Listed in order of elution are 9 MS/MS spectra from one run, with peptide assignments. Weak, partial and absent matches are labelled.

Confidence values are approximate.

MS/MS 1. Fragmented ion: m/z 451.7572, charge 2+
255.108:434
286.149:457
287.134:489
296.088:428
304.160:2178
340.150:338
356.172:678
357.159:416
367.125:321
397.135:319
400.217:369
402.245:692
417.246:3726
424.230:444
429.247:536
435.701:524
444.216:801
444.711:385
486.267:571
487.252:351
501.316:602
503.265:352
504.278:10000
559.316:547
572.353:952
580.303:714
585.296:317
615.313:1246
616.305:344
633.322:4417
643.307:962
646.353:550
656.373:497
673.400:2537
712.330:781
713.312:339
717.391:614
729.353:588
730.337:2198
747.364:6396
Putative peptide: TQTAVVQR
Confidence: 0.25
Runners-up: REISELR - 0.20
The fragments do not clearly separate these candidates.
Marked peaks (top candidate):
402.245	y(3)
501.316	y(4)
572.353	y(5)
673.400	y(6)
286.149	y(2)-NH3
656.373	y(6)-NH3

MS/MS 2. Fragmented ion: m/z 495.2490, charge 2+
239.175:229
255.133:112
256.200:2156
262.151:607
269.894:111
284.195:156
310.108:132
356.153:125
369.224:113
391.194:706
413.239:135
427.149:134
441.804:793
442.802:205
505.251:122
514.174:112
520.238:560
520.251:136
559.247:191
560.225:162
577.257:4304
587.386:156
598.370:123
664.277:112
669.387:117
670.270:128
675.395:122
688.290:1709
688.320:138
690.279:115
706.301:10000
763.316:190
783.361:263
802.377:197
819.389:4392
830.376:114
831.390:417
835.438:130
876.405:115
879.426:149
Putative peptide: (+57.02)-LLEGEESR
Confidence: 0.75
Marked peaks:
262.151	y(2)
391.194	y(3)
520.238	y(4)
577.257	y(5)
706.301	y(6)
819.389	y(7)
284.195	b(2)
413.239	b(3)
559.247	y(5)-H2O
560.225	y(5)-NH3
688.290	y(6)-H2O
256.200	a(2)

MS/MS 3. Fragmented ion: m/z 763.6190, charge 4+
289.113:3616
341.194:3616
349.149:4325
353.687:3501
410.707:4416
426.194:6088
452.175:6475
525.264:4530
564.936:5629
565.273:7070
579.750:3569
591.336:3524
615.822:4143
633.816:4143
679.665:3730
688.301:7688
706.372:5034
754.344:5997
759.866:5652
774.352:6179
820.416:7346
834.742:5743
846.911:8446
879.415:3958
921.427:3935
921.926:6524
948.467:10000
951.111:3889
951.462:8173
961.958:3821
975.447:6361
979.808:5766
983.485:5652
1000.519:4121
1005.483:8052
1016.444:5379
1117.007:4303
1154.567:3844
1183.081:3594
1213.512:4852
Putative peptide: NSSYVHGGVDASGKPQEAVYGQNDIHH(+57.02)K
Confidence: 0.30
Runners-up: NSSYVHGGVDASGKPQEAVYGQNDIH(+57.02)HK - 0.05
The doubt is over which residue is modified.
Marked peaks (top candidate):
341.194	y(2)
591.336	y(4)
706.372	y(5)
353.687	y(5)++
820.416	y(6)
410.707	y(6)++
948.467	y(7)
1005.483	y(8)
846.911	y(14)++
564.936	y(14)+++
979.808	y(27)+++
289.113	b(3)
452.175	b(4)
688.301	b(6)
1016.444	b(10)
1213.512	b(13)-H2O
349.149	internal-YGQ
525.264	internal-PQEAV
565.273	y(14)+++ 13C

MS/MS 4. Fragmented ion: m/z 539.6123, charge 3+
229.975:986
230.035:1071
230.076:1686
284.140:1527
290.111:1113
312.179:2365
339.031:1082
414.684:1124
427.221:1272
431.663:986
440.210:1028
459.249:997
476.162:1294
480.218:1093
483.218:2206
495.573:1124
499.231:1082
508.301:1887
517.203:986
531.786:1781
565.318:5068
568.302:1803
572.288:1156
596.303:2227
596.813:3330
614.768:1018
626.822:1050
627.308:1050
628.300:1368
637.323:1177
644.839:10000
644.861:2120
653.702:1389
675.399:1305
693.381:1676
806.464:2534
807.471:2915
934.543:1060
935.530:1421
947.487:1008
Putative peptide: (+57.02)-DGVPEGAQLQGPVHR
Confidence: 0.70
Marked peaks:
312.179	y(2)
508.301	y(4)
565.318	y(5)
693.381	y(6)
806.464	y(7)
531.786	y(10)++
644.839	y(12)++
230.076	b(2)
459.249	y(8)-NH3++
483.218	internal-PEGAQ
596.303	internal-PEGAQL

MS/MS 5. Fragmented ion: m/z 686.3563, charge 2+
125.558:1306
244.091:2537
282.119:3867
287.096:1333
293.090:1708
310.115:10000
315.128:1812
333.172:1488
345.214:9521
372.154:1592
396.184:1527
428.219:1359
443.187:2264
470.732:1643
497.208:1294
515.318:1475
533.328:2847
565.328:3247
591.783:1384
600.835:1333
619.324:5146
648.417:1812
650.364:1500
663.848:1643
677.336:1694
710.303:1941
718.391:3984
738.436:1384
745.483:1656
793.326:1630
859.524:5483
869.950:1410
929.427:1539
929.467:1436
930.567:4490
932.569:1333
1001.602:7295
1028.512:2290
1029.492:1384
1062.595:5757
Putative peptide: unknown

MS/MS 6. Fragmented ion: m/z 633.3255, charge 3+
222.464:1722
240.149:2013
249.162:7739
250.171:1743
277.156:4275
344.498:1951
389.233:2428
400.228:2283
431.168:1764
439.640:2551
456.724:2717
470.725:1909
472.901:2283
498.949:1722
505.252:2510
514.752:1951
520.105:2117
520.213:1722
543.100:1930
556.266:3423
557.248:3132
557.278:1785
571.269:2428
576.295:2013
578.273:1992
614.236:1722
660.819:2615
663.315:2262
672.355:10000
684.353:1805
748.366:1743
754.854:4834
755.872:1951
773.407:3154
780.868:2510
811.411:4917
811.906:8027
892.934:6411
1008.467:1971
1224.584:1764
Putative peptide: LYIGNLNESVTPADLEK with a sodium ion in place of a proton (+21.982 Da) (unlocalised)
Confidence: 0.40
Marked peaks:
389.233	y(3)
672.355	y(6)
773.407	y(7)
1224.584	y(11)
754.854	y(14)++
811.411	y(15)++
892.934	y(16)++
277.156	b(2)
660.819	y(12)-NH3++
1008.467	b(9)-H2O
249.162	a(2)
811.906	y(15)++ 13C

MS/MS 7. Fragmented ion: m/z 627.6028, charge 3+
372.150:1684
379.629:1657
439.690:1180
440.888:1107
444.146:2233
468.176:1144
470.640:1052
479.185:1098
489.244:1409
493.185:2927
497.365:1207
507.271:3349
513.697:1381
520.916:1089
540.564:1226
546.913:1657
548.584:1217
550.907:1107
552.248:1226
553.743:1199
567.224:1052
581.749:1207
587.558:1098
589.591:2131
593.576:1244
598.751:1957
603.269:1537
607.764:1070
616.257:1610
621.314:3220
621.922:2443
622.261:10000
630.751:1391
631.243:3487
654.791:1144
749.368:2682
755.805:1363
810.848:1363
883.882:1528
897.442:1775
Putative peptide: NEQAFEEVFQNANFR plus a calcium ion in place of two protons (+37.947 Da), site not determined
Confidence: 0.40
Marked peaks:
507.271	y(4)
621.314	y(5)
749.368	y(6)
581.749	y(9)++
883.882	y(14)++
589.591	y(14)+++
372.150	b(3)
810.848	y(13)-NH3++
621.922	prec-NH3+++
489.244	internal-VFQN

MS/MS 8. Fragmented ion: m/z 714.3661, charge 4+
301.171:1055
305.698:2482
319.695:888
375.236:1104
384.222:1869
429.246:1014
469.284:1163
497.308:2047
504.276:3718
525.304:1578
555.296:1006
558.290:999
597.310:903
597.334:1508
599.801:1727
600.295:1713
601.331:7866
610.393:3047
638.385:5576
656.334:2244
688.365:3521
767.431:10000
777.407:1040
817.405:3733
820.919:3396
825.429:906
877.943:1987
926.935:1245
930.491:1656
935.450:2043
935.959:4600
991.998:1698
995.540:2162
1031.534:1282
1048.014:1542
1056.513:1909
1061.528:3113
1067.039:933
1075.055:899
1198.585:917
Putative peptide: VPGVTAIELDEDTGTFRIYGESADAVK at M+1
Confidence: 0.35
Marked peaks:
525.304	b(6)
638.385	b(7)
767.431	b(8)
995.540	b(10)
497.308	a(6)
610.393	a(7)

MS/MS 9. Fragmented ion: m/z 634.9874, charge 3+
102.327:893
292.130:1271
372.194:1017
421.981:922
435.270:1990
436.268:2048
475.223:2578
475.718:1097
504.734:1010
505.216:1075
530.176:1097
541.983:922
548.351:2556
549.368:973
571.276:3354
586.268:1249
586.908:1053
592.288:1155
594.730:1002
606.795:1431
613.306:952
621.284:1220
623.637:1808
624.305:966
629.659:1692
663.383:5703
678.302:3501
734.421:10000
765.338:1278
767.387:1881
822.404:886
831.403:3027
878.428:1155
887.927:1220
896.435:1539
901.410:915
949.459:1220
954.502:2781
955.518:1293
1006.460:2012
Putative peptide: IQEGVESLAGYADIFLR with a sodium ion in place of a proton (+21.982 Da) (unlocalised)
Confidence: 0.90
Marked peaks:
435.270	y(3)
548.351	y(4)
663.383	y(5)
734.421	y(6)
954.502	y(8)
831.403	y(15)++
678.302	b(6)
765.338	b(7)
878.428	b(8)
949.459	b(9)
822.404	y(15)-H2O++
292.130	internal-AGY

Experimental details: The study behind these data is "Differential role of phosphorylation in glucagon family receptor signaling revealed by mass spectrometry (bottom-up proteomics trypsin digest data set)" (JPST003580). The sample derives from Homo sapiens. Protease: trypsin.